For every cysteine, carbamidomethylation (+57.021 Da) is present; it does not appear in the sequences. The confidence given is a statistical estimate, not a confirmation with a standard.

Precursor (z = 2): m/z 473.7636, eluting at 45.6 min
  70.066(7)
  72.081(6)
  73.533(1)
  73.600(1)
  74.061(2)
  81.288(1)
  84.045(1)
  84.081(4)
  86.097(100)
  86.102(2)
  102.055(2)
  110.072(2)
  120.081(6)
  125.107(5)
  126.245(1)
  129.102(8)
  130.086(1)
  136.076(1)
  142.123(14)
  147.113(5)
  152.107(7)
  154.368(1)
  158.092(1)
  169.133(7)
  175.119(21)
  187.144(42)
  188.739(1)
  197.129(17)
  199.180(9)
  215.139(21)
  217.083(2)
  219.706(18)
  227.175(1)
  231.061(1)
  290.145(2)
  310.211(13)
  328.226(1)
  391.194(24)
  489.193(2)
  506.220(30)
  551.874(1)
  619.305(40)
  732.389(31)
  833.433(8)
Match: LTLLDTDR
Conf.: 99%
Competing matches: none found
Modified residues: none; Calculated mass: 945.5131 Da; Share of listed intensity explained: 78%; Bonds covered: 7 of 7; Protein: Bent, isoform F (bt, D1YSG0); Protein positions: 3260-3267; Organism: Drosophila melanogaster; Precursor neutral mass: 945.513 Da
What each peak is: 74.061 imm(T); 86.097 imm(L/I); 158.092 y1-NH3; 175.119 y1; 187.144 a2; 197.129 b2-H2O; 199.180 int LL-CO; 215.139 b2; 217.083 int DT; 227.175 int LL; 290.145 y2; 310.211 b3-H2O; 328.226 b3; 391.194 y3; 489.193 y4-NH3; 506.220 y4; 619.305 y5; 732.389 y6; 833.433 y7

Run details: The specimen is from Drosophila melanogaster. Digestion was done with trypsin. Recorded with HCD fragmentation (instrument: Q Exactive HF).